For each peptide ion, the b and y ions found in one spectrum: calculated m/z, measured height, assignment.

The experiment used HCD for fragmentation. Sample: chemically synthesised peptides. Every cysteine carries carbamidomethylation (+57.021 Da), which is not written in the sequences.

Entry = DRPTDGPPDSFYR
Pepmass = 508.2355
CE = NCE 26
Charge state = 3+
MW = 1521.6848
881.415[20] [y7] / 784.362[860] [y6] / 739.337[20] [b7] / 687.310[150] [y5] / 642.284[1000] [b6] / 626.286[20] [y11^2+] /
585.263[80] [b5] / 572.283[160] [y4] / 519.728[10] [b10^2+] / 485.251[40] [y3] / 470.236[30] [b4] / 469.722[10] [y8^2+] /
441.211[240] [y7^2+] / 418.698[30] [b8^2+] / 392.685[50] [y6^2+] / 370.172[110] [b7^2+] / 338.182[30] [y2] / 321.646[70] [b6^2+] /
293.135[10] [b5^2+] / 272.135[40] [b2] / 175.119[10] [y1]
$$$$

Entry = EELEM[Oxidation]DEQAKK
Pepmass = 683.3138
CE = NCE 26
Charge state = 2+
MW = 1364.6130
1107.535[250] [y9] / 1091.420[80] [b9] / 994.451[470] [y8] / 865.408[390] [y7] / 718.373[100] [y6] / 618.792[170] [y10^2+] /
603.346[280] [y5] / 554.271[1000] [y9^2+] / 497.729[70] [y8^2+] / 474.303[80] [y4] / 433.208[70] [y7^2+] / 372.177[80] [b3] /
346.245[90] [y3] / 275.208[110] [y2] / 259.092[400] [b2] / 147.113[220] [y1]
$$$$

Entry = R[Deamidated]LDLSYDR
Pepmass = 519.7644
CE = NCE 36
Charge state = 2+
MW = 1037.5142
881.436[100] [y7] / 768.352[1000] [y6] / 653.325[570] [y5] / 540.241[670] [y4] / 453.209[160] [y3] / 290.146[40] [y2] /
271.176[20] [b2] / 175.119[290] [y1]
$$$$

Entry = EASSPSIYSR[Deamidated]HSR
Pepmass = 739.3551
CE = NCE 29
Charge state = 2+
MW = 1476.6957
1277.623[120] [y11] / 1190.591[110] [y10] / 1103.559[1000] [y9] / 1006.506[210] [y8] / 919.474[150] [y7] / 806.390[610] [y6] /
674.834[70] [y12^2+] / 643.327[270] [y5] / 639.315[220] [y11^2+] / 595.799[300] [y10^2+] / 556.295[80] [y4] / 552.283[880] [y9^2+] /
503.757[30] [y8^2+] / 399.210[470] [y3] / 375.151[40] [b4] / 288.119[70] [b3] / 262.151[150] [y2] / 201.087[130] [b2] /
175.119[20] [y1]
$$$$

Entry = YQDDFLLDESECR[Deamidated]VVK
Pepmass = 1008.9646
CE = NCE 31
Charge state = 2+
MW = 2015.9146
1348.678[390] [y11] / 1235.594[860] [y10] / 1122.510[1000] [y9] / 1010.447[80] [b8] / 1007.483[410] [y8] / 878.440[410] [y7] /
791.408[70] [y6] / 782.336[210] [b6] / 669.251[380] [b5] / 662.365[170] [y5] / 522.183[610] [b4] / 502.335[70] [y4] /
407.156[390] [b3] / 345.250[270] [y3] / 292.129[990] [b2] / 246.181[300] [y2] / 147.113[220] [y1]
$$$$

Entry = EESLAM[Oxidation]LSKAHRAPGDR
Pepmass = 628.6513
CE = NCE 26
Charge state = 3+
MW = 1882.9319
855.417[310] [b16^2+] / 813.431[710] [y15^2+] / 769.915[250] [y14^2+] / 713.373[1000] [y13^2+] / 677.854[480] [y12^2+] / 604.336[450] [y11^2+] /
547.794[240] [y10^2+] / 504.278[40] [y9^2+] / 440.231[80] [y8^2+] / 404.712[70] [y7^2+] / 346.124[80] [b3] / 259.092[220] [b2] /
175.119[410] [y1]
$$$$

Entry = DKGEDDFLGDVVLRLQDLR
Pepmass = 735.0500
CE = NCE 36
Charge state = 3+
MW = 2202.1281
1092.448[20] [b10] / 980.510[390] [y17^2+] / 958.473[40] [b17^2+] / 952.000[50] [y16^2+] / 920.400[10] [b8] / 900.960[20] [b16^2+] /
887.478[120] [y15^2+] / 829.965[120] [y14^2+] / 807.316[10] [b7] / 772.451[150] [y13^2+] / 698.917[60] [y12^2+] / 660.247[30] [b6] /
644.373[30] [y5] / 642.375[70] [y11^2+] / 556.351[160] [y9^2+] / 545.220[30] [b5] / 430.193[40] [b4] / 403.230[10] [y3] /
301.151[30] [b3] / 288.203[1000] [y2] / 244.129[80] [b2] / 175.119[90] [y1]
$$$$

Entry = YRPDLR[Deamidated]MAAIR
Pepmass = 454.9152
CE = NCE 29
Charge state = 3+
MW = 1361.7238
802.421[70] [b6] / 645.336[430] [b5] / 561.318[1000] [y5] / 532.251[450] [b4] / 430.277[800] [y4] / 417.224[10] [b3] /
401.714[30] [b6^2+] / 359.240[370] [y3] / 323.171[10] [b5^2+] / 320.172[90] [b2] / 288.203[110] [y2] / 281.163[70] [y5^2+] /
266.629[20] [b4^2+] / 215.642[10] [y4^2+] / 175.119[100] [y1]
$$$$

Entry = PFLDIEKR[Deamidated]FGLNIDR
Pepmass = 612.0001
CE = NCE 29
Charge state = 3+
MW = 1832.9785
1119.627[20] [y9] / 991.532[170] [y8] / 868.970[390] [y14^2+] / 843.461[70] [b7] / 834.447[1000] [y7] / 795.436[800] [y13^2+] /
738.894[300] [y12^2+] / 715.366[130] [b6] / 687.378[680] [y6] / 681.380[160] [y11^2+] / 630.357[150] [y5] / 624.838[70] [y10^2+] /
586.324[100] [b5] / 560.317[160] [y9^2+] / 517.273[290] [y4] / 500.777[100] [b8^2+] / 496.270[20] [y8^2+] / 473.239[310] [b4] /
417.727[80] [y7^2+] / 403.230[90] [y3] / 358.213[180] [b3] / 290.146[70] [y2] / 245.128[900] [b2] / 175.119[250] [y1]
$$$$